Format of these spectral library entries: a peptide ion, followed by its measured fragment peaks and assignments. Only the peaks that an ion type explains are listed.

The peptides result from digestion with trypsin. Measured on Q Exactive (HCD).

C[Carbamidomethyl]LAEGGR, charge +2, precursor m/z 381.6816
102.056 2 imm. E
112.087 3 imm. R-NH3
133.043 20 a1
158.092 6 y1-NH3
173.092 3 internal AE-CO
175.119 10 y1
201.087 3 internal AE
215.114 2 y2-NH3
246.127 90 a2
272.136 7 y3-NH3
274.122 9 b2
289.162 25 y3
345.159 6 b3
372.677 3 prec-H2O++
400.194 4 y4-H2O
418.204 21 y4
472.218 3 y5-NH3
489.242 100 y5
602.324 14 y6
Confidence: secure

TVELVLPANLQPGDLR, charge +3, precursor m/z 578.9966
173.129 57 a2
201.124 20 b2
229.120 9 internal VE
243.135 12 internal EL
279.157 9 y5++
283.141 18 internal PAN
288.203 67 y2
330.167 14 b3
342.203 9 internal VEL
396.225 15 internal LPAN
443.249 18 b4
542.317 11 b5
557.305 100 y5
655.409 9 b6
668.335 9 y6-NH3
685.365 20 y6
1080.571 15 y10
Confidence: secure

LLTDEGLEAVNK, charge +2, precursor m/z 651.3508
102.055 11 imm. E
129.103 35 y1-H2O
130.086 14 y1-NH3
147.113 36 y1
199.180 100 a2
227.175 34 b2
261.157 28 y2
360.225 17 y3
431.260 22 y4
560.301 21 y5
730.404 25 y7
841.444 12 y8-H2O
859.450 25 y8
974.472 20 y9
1075.526 80 y10
Confidence: secure

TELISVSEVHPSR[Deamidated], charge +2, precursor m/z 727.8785
110.072 9 imm. H
185.092 4 internal PS
199.181 15 internal LI-CO
201.123 2 internal IS
203.103 27 a2
227.176 6 internal LI
231.098 100 b2
235.120 7 internal HP
243.134 2 internal EL
296.196 3 internal LIS-H2O
314.208 3 internal LIS
326.171 5 b3-H2O
343.160 3 y3-NH3
344.182 52 b3
360.188 12 y3
366.177 3 internal EVH
453.211 10 internal SEVH
457.267 3 b4
479.237 5 y4-H2O
480.225 3 y4-NH3
497.248 8 y4
596.313 4 y5
812.388 15 y7
894.431 2 y8-NH3
911.459 8 y8
981.469 10 y9-NH3
998.487 24 y9
1094.554 2 y10-NH3
1111.574 8 y10
1224.645 3 y11
Confidence: probable

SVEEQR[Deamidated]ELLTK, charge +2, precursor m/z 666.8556
101.071 4 imm. Q
102.055 6 imm. E
129.102 12 y1-H2O
130.086 6 y1-NH3
147.113 14 y1
159.113 100 a2
187.108 36 b2
230.149 4 y2-H2O
231.098 2 internal EE-CO
241.081 9 internal EE-H2O
248.161 24 y2
259.093 7 internal EE
316.150 7 b3
361.245 12 y3
445.196 3 b4
474.330 11 y4
603.373 19 y5
743.425 9 y6-NH3
760.458 4 y6
871.484 8 y7-NH3
888.506 3 y7
1017.554 10 y8
1129.583 14 y9-NH3
Confidence: probable